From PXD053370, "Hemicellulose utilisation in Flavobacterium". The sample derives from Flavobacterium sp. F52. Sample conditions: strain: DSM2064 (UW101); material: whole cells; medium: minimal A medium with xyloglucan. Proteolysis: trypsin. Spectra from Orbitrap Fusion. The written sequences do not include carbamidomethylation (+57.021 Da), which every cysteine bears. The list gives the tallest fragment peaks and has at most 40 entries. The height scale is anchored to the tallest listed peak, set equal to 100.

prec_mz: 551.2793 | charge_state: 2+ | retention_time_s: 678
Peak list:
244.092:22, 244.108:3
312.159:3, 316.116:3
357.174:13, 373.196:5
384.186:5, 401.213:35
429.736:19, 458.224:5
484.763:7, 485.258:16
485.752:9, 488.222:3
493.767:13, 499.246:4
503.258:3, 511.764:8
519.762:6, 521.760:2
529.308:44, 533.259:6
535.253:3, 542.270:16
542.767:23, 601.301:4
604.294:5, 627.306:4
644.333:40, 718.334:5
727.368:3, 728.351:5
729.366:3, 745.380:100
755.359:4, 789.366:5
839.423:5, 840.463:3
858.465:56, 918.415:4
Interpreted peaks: 401.213 y(3) +PER | 529.308 y(4) +K | 644.333 y(5) +D | 745.380 y(6) +T | 373.196 y(6) 2+ | 858.465 y(7) +L | 429.736 y(7) 2+ | 493.767 y(8) 2+ +Q | 244.092 b(2) +DQ | 357.174 b(3) +L | 458.224 b(4) +T | 384.186 y(3)-NH3 | 627.306 y(5)-NH3 | 727.368 y(6)-H2O | 728.351 y(6)-NH3 | 840.463 y(7)-H2O | 484.763 y(8)-H2O 2+ | 485.258 y(8)-NH3 2+ | 542.270 precursor-H2O 2+ | 542.767 precursor-NH3 2+
Likeliest peptide: DQLTDKPER
Certainty: 0.99
Modifications: none
Theoretical neutral mass: 1100.5462 Da
Mass error: -2.0 ppm
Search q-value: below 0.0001
Protein match: GTPase Era (era, A0A444W111)
Location: 178-186